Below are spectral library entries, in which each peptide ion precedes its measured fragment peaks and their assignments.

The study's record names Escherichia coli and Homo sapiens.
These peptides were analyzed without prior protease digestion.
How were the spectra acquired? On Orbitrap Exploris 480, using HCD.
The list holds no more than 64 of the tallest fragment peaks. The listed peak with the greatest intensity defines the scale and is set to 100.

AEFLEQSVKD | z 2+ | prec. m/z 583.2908
110.071;35 115.087;5 120.081;63 [imm F] 129.102;100 131.082;16
132.102;5 136.076;42 143.082;5 155.082;17 157.134;4
159.077;18 173.092;66 [a2] 173.128;5 201.087;62 [b2] 201.121;5
215.139;4 [int(LE-CO)] 226.119;5 228.171;4 [int(VK)] 233.167;20 [int(FL-CO)] 240.099;4 [int(EQ-H2O)]
240.135;5 243.136;5 [int(LE)] 249.124;4 258.109;4 [int(EQ)] 261.160;9 [int(FL)]
262.140;29 [y2] 274.103;11 327.130;5 348.156;19 [b3] 361.207;4 [y3]
390.203;4 [int(EFL)] 426.194;4 439.741;8 448.241;12 [y4] 517.308;7
539.284;4 558.292;8 [y5-H2O] 559.274;8 [y5-NH3] 576.301;13 [y5] 630.281;10
679.358;4 686.355;5 687.332;12 [y6-H2O] 694.365;4 701.358;9
705.342;45 [y6] 721.878;5 729.352;22 743.405;7 752.411;4
767.885;6 792.912;11 800.409;4 [y7-H2O] 807.369;4 810.922;5
816.402;6 818.426;36 [y7] 824.912;12 864.422;9 892.416;22
906.461;5 936.394;4 965.495;45 [y8] 1007.441;13
How sure: very strong, 99%

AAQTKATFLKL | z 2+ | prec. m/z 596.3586
110.071;18 115.087;8 [a2] 120.081;16 [imm F] 129.102;100 132.102;4 [y1]
136.076;25 143.082;7 [b2] 143.118;2 147.113;3 159.092;3
165.054;3 173.093;4 173.129;4 182.081;4 183.149;3
187.144;5 200.103;2 201.125;3 212.103;2 230.151;3
240.134;3 242.186;7 [y2-H2O] 243.138;2 243.172;3 [y2-NH3] 260.197;20 [y2]
271.141;5 [b3] 302.150;3 372.187;4 [b4] 422.879;6 423.211;4
433.245;3 [int(ATFL)] 477.230;3 516.321;4 [y9-H2O²⁺] 516.812;4 [y9-NH3²⁺] 525.322;3 [y9²⁺]
539.817;5 543.321;2 553.314;2 [b6-H2O] 560.842;3 [y10²⁺] 561.343;7
571.323;4 [b6] 587.359;3 [prec-H2O²⁺] 587.851;2 [prec-NH3²⁺] 633.814;4 644.378;3 [a7]
654.360;3 [b7-H2O] 662.391;6 672.367;5 [b7] 692.441;5 [y6] 755.410;3
772.439;4 773.426;4 790.472;6 791.452;4 801.428;7 [b8-H2O]
802.411;3 [b8-NH3] 819.437;10 [b8] 820.536;5 [y7] 861.485;3 904.530;3 [a9]
914.510;8 [b9-H2O] 921.580;10 [y8] 932.521;13 [b9] 1049.642;3 [y9]
How sure: very strong, 99%

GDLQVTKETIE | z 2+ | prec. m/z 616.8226
110.071;29 120.081;16 129.102;100 130.050;20 [y1-H2O] 131.118;10
136.076;26 148.061;77 [y1] 173.056;9 [b2] 173.129;13 [int(VT-CO)] 187.144;12 [int(TI-CO)]
201.124;17 [int(VT)] 215.139;18 [int(TI)] 230.150;17 [int(TK)] 240.134;16 242.150;44 [int(LQ)]
258.145;10 [a3] 261.145;27 [y2] 285.157;11 286.140;31 [b3] 303.167;13
359.194;13 [int(TKE)] 383.155;8 396.184;9 [b4-H2O] 414.198;19 [b4] 458.265;11 [int(VTKE)]
460.240;12 [int(TKET)] 465.252;11 [y8-H2O²⁺] 496.240;8 [b5-NH3] 513.268;18 [b5] 534.788;14 [b10-NH3²⁺]
541.299;9 555.316;10 559.310;14 573.326;20 588.269;12
607.812;7 [prec-H2O²⁺] 614.317;12 [b6] 619.333;23 [y5] 624.863;11 654.384;11
670.341;9 672.394;18 709.396;12 709.731;11 720.378;59 [y6]
732.430;8 747.426;10 782.449;11 783.431;10 791.350;12
800.454;11 801.444;12 [y7-H2O] 809.125;7 819.447;50 [y7] 853.447;10 [b8-H2O]
871.453;24 [b8] 875.479;9 875.815;9 919.418;10 929.496;9 [y8-H2O]
930.481;22 [y8-NH3] 947.505;12 [y8] 954.490;45 [b9-H2O] 972.501;52 [b9]
How sure: very strong, 99%

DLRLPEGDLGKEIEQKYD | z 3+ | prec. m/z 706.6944
110.071;18 120.081;10 129.103;100 136.076;46 [imm Y] 186.124;19 [int(GK)]
195.088;6 195.113;4 201.124;11 [a2] 215.140;5 [int(EI-CO)] 229.118;5 [b2]
239.150;7 240.134;16 243.134;4 [int(EI)] 247.145;4 257.161;5 [int(QK)]
258.109;4 [int(EQ)] 297.109;21 [y2] 326.182;4 351.166;3 368.193;3 [b3-NH3]
385.220;8 [b3] 425.203;12 [y3] 428.252;4 [int(LGKE)] 498.304;14 [b4] 553.259;5 [y4]
555.275;5 [y9²⁺] 611.819;7 [y10²⁺] 653.020;6 653.348;17 [b12-H2O²⁺] 656.349;7
662.351;34 [b12²⁺] 668.350;10 [y17³⁺] 682.303;5 [y5] 700.696;4 [prec-H2O³⁺] 701.024;8 [prec-NH3³⁺]
718.891;8 [b13²⁺] 724.401;11 [b6] 773.385;4 774.403;4 [b14-H2O²⁺] 781.422;15 [b7]
783.414;11 [b14²⁺] 791.397;5 791.920;5 792.422;5 795.391;7 [y6]
796.408;6 798.440;5 813.446;5 824.447;3 838.443;4 [b15-H2O²⁺]
838.937;5 [b15-NH3²⁺] 847.443;10 [b15²⁺] 855.952;5 856.456;6 896.449;61 [b8]
911.490;14 [b16²⁺] 924.429;8 [y7] 1009.532;18 [b9] 1056.571;4 1066.555;20 [b10]
1068.544;4 1083.582;8 1109.551;4 [y9] 1194.654;4 [b11]
How sure: very strong, 99%